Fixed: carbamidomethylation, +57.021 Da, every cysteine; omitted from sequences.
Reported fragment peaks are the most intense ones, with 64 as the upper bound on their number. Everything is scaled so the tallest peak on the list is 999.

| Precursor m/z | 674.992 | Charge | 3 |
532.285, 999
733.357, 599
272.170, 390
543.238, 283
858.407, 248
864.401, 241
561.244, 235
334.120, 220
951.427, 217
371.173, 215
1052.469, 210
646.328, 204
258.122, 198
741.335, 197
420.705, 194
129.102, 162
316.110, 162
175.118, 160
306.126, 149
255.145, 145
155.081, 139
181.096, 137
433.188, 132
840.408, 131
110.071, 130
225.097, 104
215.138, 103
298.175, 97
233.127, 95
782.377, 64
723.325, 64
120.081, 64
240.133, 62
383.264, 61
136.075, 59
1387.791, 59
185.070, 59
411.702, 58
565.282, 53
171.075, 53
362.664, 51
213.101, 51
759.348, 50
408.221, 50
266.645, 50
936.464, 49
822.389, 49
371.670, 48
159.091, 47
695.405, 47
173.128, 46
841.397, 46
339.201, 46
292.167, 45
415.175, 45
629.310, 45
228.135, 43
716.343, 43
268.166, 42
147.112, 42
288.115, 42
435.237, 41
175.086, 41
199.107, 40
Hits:
#1 WM(ox)VQPTVITSMSNPYPR (highly likely)
Modified residues: oxidation on M2
Elemental formula: C90H139N23O26S2
Calculated mass: 2021.9703 Da
Bond coverage: 14 of 16
Observed mass: 2021.954 Da
Peak identities: 175.118 -> y1; 272.170 -> y2; 435.237 -> y3; 532.285 -> y4; 266.645 -> y4 2+; 646.328 -> y5; 733.357 -> y6; 864.401 -> y7; 951.427 -> y8; 1052.469 -> y9; 334.120 -> b2; 433.188 -> b3; 561.244 -> b4; 759.348 -> b6; 858.407 -> b7; 255.145 -> y2-NH3; 629.310 -> y5-NH3; 716.343 -> y6-NH3; 316.110 -> b2-H2O; 415.175 -> b3-H2O; 543.238 -> b4-H2O; 741.335 -> b6-H2O; 840.408 -> b7-H2O; 841.397 -> b7-NH3; 306.126 -> a2; 181.096 -> PT-H2O internal; 199.107 -> PT internal; 215.138 -> IT internal; 228.135 -> VQ internal; 298.175 -> PTV internal; 136.075 -> imm Y; 159.091 -> imm W

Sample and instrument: Sample source (organism): Homo sapiens. Precursors were fragmented using HCD.